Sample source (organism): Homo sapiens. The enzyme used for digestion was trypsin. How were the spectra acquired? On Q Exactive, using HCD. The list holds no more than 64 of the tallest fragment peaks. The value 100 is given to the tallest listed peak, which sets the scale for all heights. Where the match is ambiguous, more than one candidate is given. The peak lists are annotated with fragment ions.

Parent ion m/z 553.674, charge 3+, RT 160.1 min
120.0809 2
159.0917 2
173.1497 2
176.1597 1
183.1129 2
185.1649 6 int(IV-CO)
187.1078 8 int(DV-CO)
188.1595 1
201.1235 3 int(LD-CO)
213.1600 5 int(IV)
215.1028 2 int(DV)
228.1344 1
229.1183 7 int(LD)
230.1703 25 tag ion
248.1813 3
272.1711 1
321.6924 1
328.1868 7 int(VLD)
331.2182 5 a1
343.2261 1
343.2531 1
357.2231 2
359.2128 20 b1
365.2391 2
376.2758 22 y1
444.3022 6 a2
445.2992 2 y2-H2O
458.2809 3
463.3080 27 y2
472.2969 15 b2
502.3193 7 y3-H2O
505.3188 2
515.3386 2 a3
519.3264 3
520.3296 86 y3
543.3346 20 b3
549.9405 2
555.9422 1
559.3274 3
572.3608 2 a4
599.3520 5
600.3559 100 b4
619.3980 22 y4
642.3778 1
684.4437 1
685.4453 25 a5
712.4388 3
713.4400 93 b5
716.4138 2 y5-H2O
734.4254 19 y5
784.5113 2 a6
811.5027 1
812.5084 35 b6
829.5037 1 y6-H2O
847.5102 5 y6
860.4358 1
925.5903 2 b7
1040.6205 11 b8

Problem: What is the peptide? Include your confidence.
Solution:
* (tmt)-EIAGIVLDVGSK(tmt) - 99%

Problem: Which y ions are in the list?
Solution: y1, y2, y3, y4, y5 and y6.

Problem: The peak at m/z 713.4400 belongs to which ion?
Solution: The peak at m/z 713.4400 is the ion b5, which here means the first 5 residues (EIAGI), charge 1+.

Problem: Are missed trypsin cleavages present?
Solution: None.

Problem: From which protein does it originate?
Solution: Quinone oxidoreductase-like protein 1 (CRYZL1, O95825), residues 65 to 76.